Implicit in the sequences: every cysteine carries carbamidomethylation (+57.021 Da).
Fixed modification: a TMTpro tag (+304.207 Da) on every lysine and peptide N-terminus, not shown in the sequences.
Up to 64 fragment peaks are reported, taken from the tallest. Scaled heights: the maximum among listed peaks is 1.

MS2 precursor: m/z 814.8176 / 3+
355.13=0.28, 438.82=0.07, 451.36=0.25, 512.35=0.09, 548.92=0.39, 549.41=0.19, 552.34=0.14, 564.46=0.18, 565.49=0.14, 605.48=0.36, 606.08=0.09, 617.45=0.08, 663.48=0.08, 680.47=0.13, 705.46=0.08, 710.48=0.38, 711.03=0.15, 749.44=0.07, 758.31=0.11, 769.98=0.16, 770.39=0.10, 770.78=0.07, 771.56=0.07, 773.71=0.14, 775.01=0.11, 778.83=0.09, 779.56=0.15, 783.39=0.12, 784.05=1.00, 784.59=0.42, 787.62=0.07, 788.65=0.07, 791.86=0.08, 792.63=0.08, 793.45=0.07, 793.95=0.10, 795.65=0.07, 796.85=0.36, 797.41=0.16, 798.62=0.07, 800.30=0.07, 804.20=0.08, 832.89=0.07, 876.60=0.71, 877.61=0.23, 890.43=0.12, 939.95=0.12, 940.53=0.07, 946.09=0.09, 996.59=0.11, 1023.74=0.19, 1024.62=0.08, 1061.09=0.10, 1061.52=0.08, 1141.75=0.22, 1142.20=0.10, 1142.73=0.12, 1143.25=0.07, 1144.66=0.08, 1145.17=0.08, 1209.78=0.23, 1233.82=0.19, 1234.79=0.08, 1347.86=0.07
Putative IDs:
1. KDEDIPLFPVQTK, high
PTMs: only the fixed ones
Chemical formula: C94[13C]21H187N19[15N]6O31
Calculated mass: 2441.4351 Da
Precursor mass error: -1.7 ppm
Intensity explained: 51%
Taxon: Homo sapiens
Peak labels: b8(2+) = 784.05 | y5 = 876.60 | b4(2+) = 548.92 | b7(2+) = 710.48 | b5(2+) = 605.48 | y1 = 451.36 | b5 = 1209.78 | y5 isotope = 877.61 | y6 = 1023.74 | y8 = 1233.82 | y4 = 779.56 | y2 = 552.34 | y3 = 680.47 | b12(2+) = 996.59 | b8-H2O(2+) = 775.01 | b11(2+) = 946.09 | y6(2+) = 512.35 | y8 isotope = 1234.79 | y6 isotope = 1024.62 | y3-NH3 = 663.48 | y8(2+) = 617.45 | y5(2+) = 438.82

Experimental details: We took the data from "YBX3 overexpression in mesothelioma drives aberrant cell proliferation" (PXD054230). Taxonomy: Homo sapiens. Protease for the digest: trypsin. Fragmentation: CID; instrument: Orbitrap Fusion Lumos. Fragments were measured at unit resolution, so match them within 0.5 m/z.